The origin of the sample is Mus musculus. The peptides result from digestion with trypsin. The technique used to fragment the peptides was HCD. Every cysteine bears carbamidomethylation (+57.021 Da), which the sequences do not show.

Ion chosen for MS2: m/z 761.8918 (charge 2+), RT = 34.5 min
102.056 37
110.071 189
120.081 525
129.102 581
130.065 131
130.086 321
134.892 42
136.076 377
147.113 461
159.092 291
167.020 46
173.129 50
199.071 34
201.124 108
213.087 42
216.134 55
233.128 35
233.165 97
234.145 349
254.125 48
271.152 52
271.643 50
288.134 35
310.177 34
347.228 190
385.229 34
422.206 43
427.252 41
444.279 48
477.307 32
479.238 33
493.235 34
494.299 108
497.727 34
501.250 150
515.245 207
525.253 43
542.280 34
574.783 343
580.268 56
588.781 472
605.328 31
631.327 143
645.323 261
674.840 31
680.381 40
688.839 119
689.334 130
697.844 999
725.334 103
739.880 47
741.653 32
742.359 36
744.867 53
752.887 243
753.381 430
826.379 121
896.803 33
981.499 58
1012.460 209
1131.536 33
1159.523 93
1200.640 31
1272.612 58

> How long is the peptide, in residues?
Residue count: 12.

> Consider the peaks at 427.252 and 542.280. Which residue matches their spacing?
gap=115.028; residue=aspartate (D); residue mass=115.027

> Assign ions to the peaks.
[(147.113, "y(1) +K"), (234.145, "y(2) +S"), (347.228, "y(3) +L"), (494.299, "y(4) +F"), (680.381, "y(5) +W"), (981.499, "y(8) +AET"), (271.152, "b(2) +NR"), (427.252, "b(3) +R"), (542.280, "b(4) +D"), (742.359, "b(6) +AE"), (422.206, "b(7) 2+ +T"), (515.245, "b(8) 2+ +W"), (588.781, "b(9) 2+ +F"), (645.323, "b(10) 2+ +L"), (688.839, "b(11) 2+ +S"), (129.102, "y(1)-H2O"), (130.086, "y(1)-NH3"), (216.134, "y(2)-H2O"), (254.125, "b(2)-NH3"), (525.253, "b(4)-NH3"), (725.334, "b(6)-NH3"), (826.379, "b(7)-NH3"), (1012.460, "b(8)-NH3"), (1159.523, "b(9)-NH3"), (580.268, "b(9)-NH3 2+"), (1272.612, "b(10)-NH3"), (752.887, "precursor-H2O 2+"), (753.381, "precursor-NH3 2+"), (173.129, "int LS-CO"), (201.124, "int LS"), (288.134, "int TW"), (102.056, "Imm-E"), (120.081, "Imm-F"), (159.092, "Imm-W")]

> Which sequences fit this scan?
1. NRRDAETWFLSK: 99%

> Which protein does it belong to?
Keratin, type I cytoskeletal 16 (KRT16, P08779, Homo sapiens), residues 300 to 311.

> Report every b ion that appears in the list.
b2, b3, b4, b6, b7, b8, b9, b10 and b11.

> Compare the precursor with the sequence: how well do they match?
Compared with the calculated m/z (761.8917), the error amounts to +0.1 ppm.